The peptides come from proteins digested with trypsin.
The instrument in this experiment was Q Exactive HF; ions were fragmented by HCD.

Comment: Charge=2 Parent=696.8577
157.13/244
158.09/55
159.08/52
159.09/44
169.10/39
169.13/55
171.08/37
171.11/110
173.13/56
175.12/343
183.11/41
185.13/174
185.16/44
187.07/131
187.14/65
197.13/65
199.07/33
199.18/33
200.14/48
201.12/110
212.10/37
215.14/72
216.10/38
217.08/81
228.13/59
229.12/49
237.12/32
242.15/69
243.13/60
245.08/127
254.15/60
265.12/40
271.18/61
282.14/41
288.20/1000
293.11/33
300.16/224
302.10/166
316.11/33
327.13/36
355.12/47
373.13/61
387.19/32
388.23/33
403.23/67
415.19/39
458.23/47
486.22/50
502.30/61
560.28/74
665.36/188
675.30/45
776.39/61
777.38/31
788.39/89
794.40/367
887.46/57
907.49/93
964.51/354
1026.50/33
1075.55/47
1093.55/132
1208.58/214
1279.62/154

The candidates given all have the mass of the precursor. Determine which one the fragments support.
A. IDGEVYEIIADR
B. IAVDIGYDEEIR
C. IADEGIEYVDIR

C, sequence IADEGIEYVDIR. Matched b and y ions stand at 4 for A, 5 for B and 14 for C.

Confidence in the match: 99%
Ions assigned: 175.12 y1 +R, 288.20 y2 +I, 403.23 y3 +D, 502.30 y4 +V, 665.36 y5 +Y, 794.40 y6 +E, 907.49 y7 +I, 964.51 y8 +G, 1093.55 y9 +E, 1208.58 y10 +D, 1279.62 y11 +A, 185.13 b2 +IA, 300.16 b3 +D, 486.22 b5 +EG, 158.09 y1-17, 271.18 y2-17, 776.39 y6-18, 777.38 y6-17, 1075.55 y9-18, 282.14 b3-18, 157.13 a2, 458.23 a5, 159.08 internal AD-28, 171.11 internal GI, 187.07 internal AD, 201.12 internal DI-28, 215.14 internal IE-28, 217.08 internal DE-28, 229.12 internal DI, 243.13 internal IE, 245.08 internal DE, 265.12 internal EY-28, 293.11 internal EY, 302.10 internal DEG, 316.11 internal ADE, 373.13 internal ADEG, 415.19 internal DEGI